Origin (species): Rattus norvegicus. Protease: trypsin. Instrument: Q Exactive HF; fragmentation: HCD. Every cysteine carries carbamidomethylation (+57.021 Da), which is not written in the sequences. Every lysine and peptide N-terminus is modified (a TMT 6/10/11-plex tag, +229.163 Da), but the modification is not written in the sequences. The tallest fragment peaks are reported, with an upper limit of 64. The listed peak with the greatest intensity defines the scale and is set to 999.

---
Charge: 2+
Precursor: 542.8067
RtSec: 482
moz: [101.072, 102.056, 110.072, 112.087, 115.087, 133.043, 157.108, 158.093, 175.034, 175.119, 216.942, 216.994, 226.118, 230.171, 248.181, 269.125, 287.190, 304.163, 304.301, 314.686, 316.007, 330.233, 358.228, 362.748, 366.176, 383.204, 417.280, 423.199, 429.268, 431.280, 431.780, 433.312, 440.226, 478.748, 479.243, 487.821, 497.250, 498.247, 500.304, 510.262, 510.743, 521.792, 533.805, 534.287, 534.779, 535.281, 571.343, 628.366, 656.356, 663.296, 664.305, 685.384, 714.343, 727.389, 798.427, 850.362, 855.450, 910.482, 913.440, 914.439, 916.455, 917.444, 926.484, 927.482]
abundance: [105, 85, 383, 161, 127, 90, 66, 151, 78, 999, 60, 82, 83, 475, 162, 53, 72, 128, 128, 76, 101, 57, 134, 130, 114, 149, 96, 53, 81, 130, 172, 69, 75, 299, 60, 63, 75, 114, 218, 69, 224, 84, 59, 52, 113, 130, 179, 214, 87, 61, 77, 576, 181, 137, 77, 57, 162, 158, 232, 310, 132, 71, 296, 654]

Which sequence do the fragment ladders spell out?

The precursor is at m/z 542.8067, its charge is 2+, and its neutral mass is 1083.599 Da.

y ladder, read from the C-terminal end, beginning with water plus a proton (19.018):
y1 175.119: +156.101 = R
y(n) 656.356: +481.237 = an unassigned stretch
y(n) 727.389: +71.033 = A
y(n) 798.427: +71.038 = A
Taking the last y ion from MH+ leaves 286.18 = G with the terminal +229.16

Series: b; read from: N-terminus; start: a proton (1.007):
b1 287.190: +286.183 = G with the terminal +229.16
b2 358.228: +71.038 = A
b3 429.268: +71.040 = A
b4 500.304: +71.036 = A
b5 571.343: +71.039 = A
b6 628.366: +57.023 = G
b7 685.384: +57.018 = G
b9 910.482: +225.098 = a gap that may be P + Q (this step gives no order)
Final b -> MH+ less water: 156.11 = R

That gives GAAAAGG[225.098 Da]R; these steps do not settle the rest.

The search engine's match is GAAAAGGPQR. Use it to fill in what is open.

- PQ: calculated 225.111, observed 225.098
The whole peptide comes to 1083.599 Da, against 1083.599 measured.

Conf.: firm
Assigned peaks: immonium Q = 101.072; immonium R-NH3 = 112.087; y1-H2O = 157.108; y1-NH3 = 158.093; y1 = 175.119; intact tag = 230.171; b1 = 287.190; a2 = 330.233; b2 = 358.228; y3-NH3 = 383.204; b3 = 429.268; y4-NH3 = 440.226; y5-NH3 = 497.250; b4 = 500.304; precursor-H2O 2+ = 533.805; precursor-NH3 2+ = 534.287; b5 = 571.343; b6 = 628.366; y7 = 656.356; b7 = 685.384; y8 = 727.389; y9 = 798.427; b9 = 910.482